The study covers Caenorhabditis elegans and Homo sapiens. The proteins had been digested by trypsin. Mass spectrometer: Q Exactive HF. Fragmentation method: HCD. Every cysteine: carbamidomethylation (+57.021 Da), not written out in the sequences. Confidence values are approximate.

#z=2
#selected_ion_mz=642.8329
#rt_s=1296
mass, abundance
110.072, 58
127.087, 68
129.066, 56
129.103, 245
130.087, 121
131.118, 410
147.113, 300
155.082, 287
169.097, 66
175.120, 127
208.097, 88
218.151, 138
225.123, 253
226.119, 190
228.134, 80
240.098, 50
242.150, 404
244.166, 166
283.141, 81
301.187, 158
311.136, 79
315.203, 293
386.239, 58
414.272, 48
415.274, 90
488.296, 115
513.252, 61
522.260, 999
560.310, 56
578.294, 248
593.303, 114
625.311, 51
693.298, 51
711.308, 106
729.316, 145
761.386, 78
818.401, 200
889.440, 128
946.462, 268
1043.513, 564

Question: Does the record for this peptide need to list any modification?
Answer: No, there is none to report.

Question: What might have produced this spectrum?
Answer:
1) LQPGAGGGSSSAPAK | secure

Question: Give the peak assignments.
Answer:
- 127.087: internal PG-CO
- 129.066: internal GA
- 129.103: y1-H2O
- 130.087: y1-NH3
- 147.113: y1
- 155.082: internal PG
- 169.097: internal AP
- 218.151: y2
- 225.123: b2-NH3
- 226.119: internal QP
- 242.150: b2
- 283.141: internal QPG
- 315.203: y3
- 386.239: y4
- 513.252: y13-H2O^2
- 522.260: y13^2
- 560.310: y6
- 761.386: y9
- 818.401: y10
- 889.440: y11
- 946.462: y12
- 1043.513: y13

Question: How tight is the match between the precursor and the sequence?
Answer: The theoretical value, m/z 642.8308, yields a relative error of +3.3 ppm.

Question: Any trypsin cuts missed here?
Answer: There are none.

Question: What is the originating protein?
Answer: Dihydrolipoyllysine-residue succinyltransferase component of 2-oxoglutarate dehydrogenase complex, mitochondrial (dlst-1, O45148, Caenorhabditis elegans), residues 136 to 150.